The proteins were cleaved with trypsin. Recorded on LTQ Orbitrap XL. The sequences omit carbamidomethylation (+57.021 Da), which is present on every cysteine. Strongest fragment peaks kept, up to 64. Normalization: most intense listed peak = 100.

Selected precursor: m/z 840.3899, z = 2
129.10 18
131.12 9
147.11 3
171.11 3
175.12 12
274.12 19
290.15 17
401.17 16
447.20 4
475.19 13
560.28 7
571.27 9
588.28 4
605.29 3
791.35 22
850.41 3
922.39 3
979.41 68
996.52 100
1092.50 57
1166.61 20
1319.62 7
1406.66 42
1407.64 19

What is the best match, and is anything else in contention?
ICSGGILGMGESLDDR (0.99)

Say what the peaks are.
* 979.41 = y9
* 1092.50 = y10
* 1406.66 = y14
* 791.35 = y7
* 274.12 = b2
* 290.15 = y2
* 475.19 = b5
* 175.12 = y1
* 560.28 = a6
* 1319.62 = y13
* 588.28 = b6
* 447.20 = a5
* 605.29 = y5
* 171.11 = internal GI
* 922.39 = y8

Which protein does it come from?
Biotin synthase (bioB, Q88QX2), residues 193 to 208.